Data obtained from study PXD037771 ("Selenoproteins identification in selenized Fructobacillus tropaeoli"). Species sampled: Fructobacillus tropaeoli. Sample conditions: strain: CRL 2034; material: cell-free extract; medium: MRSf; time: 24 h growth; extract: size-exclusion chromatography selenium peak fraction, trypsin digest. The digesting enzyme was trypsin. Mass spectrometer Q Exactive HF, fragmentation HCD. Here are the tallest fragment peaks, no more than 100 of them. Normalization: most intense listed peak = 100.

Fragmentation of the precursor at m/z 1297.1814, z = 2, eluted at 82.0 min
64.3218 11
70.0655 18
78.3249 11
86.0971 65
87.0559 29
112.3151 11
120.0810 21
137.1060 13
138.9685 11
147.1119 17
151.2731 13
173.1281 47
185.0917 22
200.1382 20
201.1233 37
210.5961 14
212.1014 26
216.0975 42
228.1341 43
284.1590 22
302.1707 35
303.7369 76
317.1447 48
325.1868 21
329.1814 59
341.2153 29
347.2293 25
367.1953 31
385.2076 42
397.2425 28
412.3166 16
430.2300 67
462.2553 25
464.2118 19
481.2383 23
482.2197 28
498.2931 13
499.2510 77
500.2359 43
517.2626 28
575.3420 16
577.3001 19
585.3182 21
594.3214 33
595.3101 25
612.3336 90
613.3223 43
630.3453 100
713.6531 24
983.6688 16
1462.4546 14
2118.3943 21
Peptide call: SLTTNLINPLVGFFTGGGNDLDSLK, probability 90%
Precursor mass error: +1.8 ppm; Bonds covered: 8 of 24; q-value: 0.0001; Residues whose order the peaks leave open: S1-L2, T4-N5, I7-D20, S23-L24
Labelled peaks: 147.1119 y1, 347.2293 y3, 462.2553 y4, 575.3420 y5, 201.1233 b2, 302.1707 b3, 517.2626 b5, 630.3453 b6, 284.1590 b3-H2O, 385.2076 b4-H2O, 499.2510 b5-H2O, 500.2359 b5-NH3, 612.3336 b6-H2O, 613.3223 b6-NH3, 173.1281 a2, 200.1382 internal-NL-CO, 212.1014 internal-NP, 216.0975 internal-TN, 228.1341 internal-NL, 317.1447 internal-TTN, 325.1868 internal-INP, 329.1814 internal-TNL, 341.2153 internal-NLI, 430.2300 internal-LTTN, 70.0655 Imm-P, 86.0971 Imm-L/I, 87.0559 Imm-N, 120.0810 Imm-F